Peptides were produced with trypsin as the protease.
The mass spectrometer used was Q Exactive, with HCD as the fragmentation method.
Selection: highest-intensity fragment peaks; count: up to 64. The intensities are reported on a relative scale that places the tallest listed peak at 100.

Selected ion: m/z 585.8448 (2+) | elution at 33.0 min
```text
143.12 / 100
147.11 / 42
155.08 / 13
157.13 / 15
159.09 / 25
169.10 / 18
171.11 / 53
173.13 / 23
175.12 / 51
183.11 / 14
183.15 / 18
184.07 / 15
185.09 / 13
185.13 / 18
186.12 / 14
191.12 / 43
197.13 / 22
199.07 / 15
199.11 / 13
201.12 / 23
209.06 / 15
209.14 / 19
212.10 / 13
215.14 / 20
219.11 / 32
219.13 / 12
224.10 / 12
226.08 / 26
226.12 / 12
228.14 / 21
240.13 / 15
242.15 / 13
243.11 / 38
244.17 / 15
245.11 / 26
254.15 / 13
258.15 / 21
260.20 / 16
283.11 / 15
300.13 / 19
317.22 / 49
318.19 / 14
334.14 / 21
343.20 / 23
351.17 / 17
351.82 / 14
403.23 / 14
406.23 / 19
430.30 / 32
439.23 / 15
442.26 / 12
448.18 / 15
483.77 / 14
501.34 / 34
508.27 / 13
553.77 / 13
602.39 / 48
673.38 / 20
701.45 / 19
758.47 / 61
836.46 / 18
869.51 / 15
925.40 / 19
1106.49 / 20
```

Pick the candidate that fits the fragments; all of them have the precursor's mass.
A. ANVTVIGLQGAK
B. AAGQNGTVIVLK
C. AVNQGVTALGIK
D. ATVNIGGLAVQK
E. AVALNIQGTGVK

Choice C (AVNQGVTALGIK). b and y ions matched to peaks: 2 for A, 2 for B, 9 for C, 1 for D and 3 for E.

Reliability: 0.99
Peak annotations: 143.12 = a2, 147.11 = y1, 171.11 = b2, 240.13 = internal GVT-H2O, 242.15 = internal ALG, 258.15 = internal GVT, 260.20 = y2, 300.13 = internal NQG, 317.22 = y3, 343.20 = internal TALG, 430.30 = y4, 501.34 = y5, 602.39 = y6, 701.45 = y7, 758.47 = y8, 836.46 = b9-H2O, 869.51 = y9-NH3